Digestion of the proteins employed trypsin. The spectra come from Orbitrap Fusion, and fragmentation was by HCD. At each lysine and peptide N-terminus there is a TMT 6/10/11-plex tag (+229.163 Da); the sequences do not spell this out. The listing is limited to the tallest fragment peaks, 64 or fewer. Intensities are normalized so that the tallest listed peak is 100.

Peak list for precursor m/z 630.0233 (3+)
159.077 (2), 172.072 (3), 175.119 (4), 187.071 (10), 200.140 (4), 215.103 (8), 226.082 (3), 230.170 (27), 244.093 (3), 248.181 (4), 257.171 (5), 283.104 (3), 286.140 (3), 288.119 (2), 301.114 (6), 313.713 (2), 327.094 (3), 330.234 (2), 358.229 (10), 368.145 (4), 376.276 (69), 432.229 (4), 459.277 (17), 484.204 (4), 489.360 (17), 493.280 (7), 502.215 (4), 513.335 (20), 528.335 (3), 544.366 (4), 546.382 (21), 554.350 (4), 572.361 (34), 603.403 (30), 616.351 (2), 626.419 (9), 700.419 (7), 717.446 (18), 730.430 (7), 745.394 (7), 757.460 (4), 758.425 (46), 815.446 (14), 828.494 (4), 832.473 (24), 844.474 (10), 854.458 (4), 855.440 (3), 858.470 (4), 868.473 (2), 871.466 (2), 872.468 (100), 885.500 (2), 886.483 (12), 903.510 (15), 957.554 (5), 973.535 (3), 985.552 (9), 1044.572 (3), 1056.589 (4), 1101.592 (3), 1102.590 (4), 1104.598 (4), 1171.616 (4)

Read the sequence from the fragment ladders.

A precursor at m/z 630.0233 with charge 3+ means a neutral mass of 1887.048 Da.

y series, read from the C-terminus, starting from water plus a proton (19.018):
y1 376.276: +357.258 = K(+229.16)
y2 489.360: +113.084 = L/I
y3 546.382: +57.022 = G
y4 603.403: +57.021 = G
y5 717.446: +114.043 = N
y6 832.473: +115.027 = D
y7 903.510: +71.037 = A
Whole peptide (MH+) minus the last y ion: 984.55 = an unresolved gap

b ladder, starting at 1.007 for a proton, read from the N-terminus:
b1 358.229: +357.222 = Q with the terminal +229.16
b2 459.277: +101.048 = T
b3 572.361: +113.084 = L/I
b? 758.425: +186.064 = a gap consistent with W, or A + D, or E + G
b? 872.468: +114.043 = N
b? 985.552: +113.084 = L/I
b? 1056.589: +71.037 = A
b? 1171.616: +115.027 = D

What the steps support is QTL[186.064 Da]NLADNGGLK; they leave the rest open. I and L are not distinguished.

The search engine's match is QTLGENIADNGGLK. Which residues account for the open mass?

186.064: GE, 186.064 by calculation
Peptide mass: 1887.047 Da (calculated).

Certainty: almost certain, 99%
Peaks accounted for: b6 (872.468), y1 (376.276), b5 (758.425), b3 (572.361), y4 (603.403), whole tag (230.170), y6 (832.473), y3 (546.382), y5 (717.446), b2 (459.277), y2 (489.360), y7 (903.510), y6-NH3 (815.446), y7-NH3 (886.483), int GE (187.071), b1 (358.229), a6 (844.474), b7 (985.552), a5 (730.430), y5-NH3 (700.419), int GEN (301.114), a7 (957.554), b8 (1056.589), b3-H2O (554.350), b9 (1171.616), b6-H2O (854.458), a3 (544.366), int EN-H2O (226.082), int GEN-H2O (283.104), int NG (172.072), b6-NH3 (855.440), int EN (244.093), y7-H2O (885.500), int GE-CO (159.077), a1 (330.234)